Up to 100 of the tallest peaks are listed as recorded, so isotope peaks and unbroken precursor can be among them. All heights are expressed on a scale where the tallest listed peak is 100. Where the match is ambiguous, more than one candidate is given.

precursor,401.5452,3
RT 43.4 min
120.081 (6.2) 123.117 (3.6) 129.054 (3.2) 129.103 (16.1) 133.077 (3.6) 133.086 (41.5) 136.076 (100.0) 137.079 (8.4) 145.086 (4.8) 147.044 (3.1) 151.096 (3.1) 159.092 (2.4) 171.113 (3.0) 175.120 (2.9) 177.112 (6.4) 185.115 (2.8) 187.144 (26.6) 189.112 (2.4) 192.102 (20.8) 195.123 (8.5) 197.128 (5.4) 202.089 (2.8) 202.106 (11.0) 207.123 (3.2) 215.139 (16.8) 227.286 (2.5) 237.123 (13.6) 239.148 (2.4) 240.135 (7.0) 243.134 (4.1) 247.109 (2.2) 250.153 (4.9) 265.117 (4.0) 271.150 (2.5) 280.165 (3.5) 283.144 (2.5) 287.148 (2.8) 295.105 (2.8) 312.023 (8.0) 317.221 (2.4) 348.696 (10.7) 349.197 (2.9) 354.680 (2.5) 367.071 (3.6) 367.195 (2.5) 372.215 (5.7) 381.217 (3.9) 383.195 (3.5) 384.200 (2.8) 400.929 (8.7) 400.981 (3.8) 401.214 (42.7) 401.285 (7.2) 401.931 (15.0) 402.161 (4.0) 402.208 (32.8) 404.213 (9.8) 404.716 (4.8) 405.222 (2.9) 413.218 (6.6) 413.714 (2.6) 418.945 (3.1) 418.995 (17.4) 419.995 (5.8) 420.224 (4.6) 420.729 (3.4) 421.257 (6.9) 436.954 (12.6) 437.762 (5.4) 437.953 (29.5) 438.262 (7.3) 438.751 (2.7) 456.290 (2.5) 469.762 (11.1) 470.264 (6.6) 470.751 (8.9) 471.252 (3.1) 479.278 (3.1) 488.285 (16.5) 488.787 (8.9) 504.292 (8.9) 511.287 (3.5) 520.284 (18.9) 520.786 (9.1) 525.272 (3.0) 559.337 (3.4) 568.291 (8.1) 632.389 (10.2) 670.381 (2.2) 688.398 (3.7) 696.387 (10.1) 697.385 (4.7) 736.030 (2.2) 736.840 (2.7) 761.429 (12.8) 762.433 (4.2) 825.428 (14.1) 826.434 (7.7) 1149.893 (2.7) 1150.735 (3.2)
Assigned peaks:
mz,ion
421.257,y3 +FRV
568.291,y4 +M(+15.99)
696.387,y5 +K
348.696,y5^2
825.428,y6 +E
413.218,y6^2
469.762,y7^2 +L
520.284,y8^2 +T
265.117,b2 +YT
504.292,y4-CH4SO
632.389,y5-CH4SO
761.429,y6-CH4SO
381.217,y6-CH4SO^2
404.213,y6-H2O^2
437.762,y7-CH4SO^2
488.285,y8-CH4SO^2
247.109,b2-H2O
237.123,a2
120.081,Imm-F
136.076,Imm-Y
137.079,Imm-Y 13C
349.197,y5^2 13C
404.716,y6-H2O^2 13C
470.264,y7^2 13C
488.787,y8-CH4SO^2 13C
520.786,y8^2 13C
697.385,y5 13C
762.433,y6-CH4SO 13C
826.434,y6 13C
Suggested sequence: YTLEKM(+15.99)FRV (firm, 99%)
Mods: oxidation on M6
Chemical formula: C55H87N13O15S
Theoretical neutral mass: 1201.6165 Da
Precursor mass error: -2.3 ppm
Intensity explained: 40%
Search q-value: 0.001
Measured neutral mass: 1201.614 Da
Order taken from the database: F7-V9

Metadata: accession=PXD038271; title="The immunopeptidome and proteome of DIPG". The sample is from Homo sapiens. The sample: strain: SU-DIPG27; material: cultured cells; health: diffuse intrinsic pontine glioma; medium: tumor stem medium; extract: HLA-A2 peptide pull-down (BB7.2); method: Q Exactive Plus, nanoLC-MS/MS DDA. Digestion enzyme: none used. Frag. method: HCD.